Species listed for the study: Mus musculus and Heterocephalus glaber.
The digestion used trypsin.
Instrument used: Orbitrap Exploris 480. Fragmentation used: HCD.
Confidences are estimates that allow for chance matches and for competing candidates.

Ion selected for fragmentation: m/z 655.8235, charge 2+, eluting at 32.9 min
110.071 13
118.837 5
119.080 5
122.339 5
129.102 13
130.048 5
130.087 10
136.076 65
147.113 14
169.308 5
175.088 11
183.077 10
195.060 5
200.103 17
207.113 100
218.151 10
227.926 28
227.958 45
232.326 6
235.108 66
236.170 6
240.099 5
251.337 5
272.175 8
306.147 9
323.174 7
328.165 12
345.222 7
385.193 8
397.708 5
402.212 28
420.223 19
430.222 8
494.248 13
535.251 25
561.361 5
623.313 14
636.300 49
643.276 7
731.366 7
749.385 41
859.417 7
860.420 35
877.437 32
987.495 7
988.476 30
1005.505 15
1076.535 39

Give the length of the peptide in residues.
It contains 11 residues.

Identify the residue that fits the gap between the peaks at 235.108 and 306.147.
The observed gap, 71.039, agrees with the residue mass of alanine (A), 71.037.

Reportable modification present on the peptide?
Yes. To report: oxidation on W9.

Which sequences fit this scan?
#1 AYAQQLTDW[Oxidation]AK, 90%

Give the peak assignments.
  147.11 y1
  218.15 y2
  420.22 y3
  535.25 y4
  636.30 y5
  749.39 y6
  877.44 y7
  1005.51 y8
  1076.54 y9
  235.11 b2
  306.15 b3
  129.10 y1-H2O
  130.09 y1-NH3
  402.21 y3-H2O
  731.37 y6-H2O
  860.42 y7-NH3
  430.22 y7-H2O^2+
  987.50 y8-H2O
  988.48 y8-NH3
  494.25 y8-H2O^2+
  207.11 a2
  200.10 int AQ
  136.08 imm. Y

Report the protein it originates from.
Protein kinase C and casein kinase substrate in neurons protein 1 (Pacsin1, Q61644, Mus musculus), residues 52 to 62 (shared; other genes: 2).

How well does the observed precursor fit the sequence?
The deviation from the calculated m/z of 655.8224 is +1.7 ppm.